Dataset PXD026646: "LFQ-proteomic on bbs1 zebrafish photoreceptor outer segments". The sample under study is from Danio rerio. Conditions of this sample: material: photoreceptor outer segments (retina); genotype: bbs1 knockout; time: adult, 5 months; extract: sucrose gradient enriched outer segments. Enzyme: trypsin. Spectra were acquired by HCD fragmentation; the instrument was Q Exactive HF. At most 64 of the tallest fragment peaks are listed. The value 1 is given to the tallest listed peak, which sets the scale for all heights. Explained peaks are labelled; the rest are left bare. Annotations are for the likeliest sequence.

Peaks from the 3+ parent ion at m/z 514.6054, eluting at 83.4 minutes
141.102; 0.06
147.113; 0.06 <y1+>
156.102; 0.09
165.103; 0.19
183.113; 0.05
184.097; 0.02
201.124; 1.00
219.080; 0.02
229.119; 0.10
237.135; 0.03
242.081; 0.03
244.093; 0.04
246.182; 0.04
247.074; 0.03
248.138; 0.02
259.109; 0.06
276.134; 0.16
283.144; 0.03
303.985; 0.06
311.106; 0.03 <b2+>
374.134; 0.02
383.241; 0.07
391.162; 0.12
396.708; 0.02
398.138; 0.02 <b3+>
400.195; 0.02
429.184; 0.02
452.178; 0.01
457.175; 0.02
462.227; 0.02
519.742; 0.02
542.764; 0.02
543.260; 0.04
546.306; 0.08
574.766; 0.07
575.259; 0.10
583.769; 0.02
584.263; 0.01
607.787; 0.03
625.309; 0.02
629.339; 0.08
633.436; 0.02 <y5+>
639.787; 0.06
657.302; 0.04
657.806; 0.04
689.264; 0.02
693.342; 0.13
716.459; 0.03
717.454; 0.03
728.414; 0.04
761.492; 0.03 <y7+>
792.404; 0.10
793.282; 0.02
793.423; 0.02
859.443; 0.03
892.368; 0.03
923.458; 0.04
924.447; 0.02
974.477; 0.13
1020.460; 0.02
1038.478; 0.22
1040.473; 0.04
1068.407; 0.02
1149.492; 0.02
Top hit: M[+15.9949]YSPSQAGAFILIK
Assignment confidence: fairly confident, 90%
Molecular formula: C71H112N16O20S
Calculated mass: 1540.7960 Da
Error: -1.0 ppm
Matched intensity: 3%
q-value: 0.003
Protein match: Stress-70 protein, mitochondrial (hspa9, Q5XJ12)
Protein positions: 163-176
Organism: Danio rerio
Precursor neutral mass: 1540.794 Da
Order not fixed by the main ion series: M1-Y2, P4-A7, G8-A9, F10-I13
Likely also present: DIFQDMVM[+15.9949]YHVK, charge 3, m/z 514.58; its peaks: b2+ 229.119, y2+ 246.182, y3+ 383.241, y4+ 546.306, y5+ 693.342, y6+ 792.404, y8+ 1038.478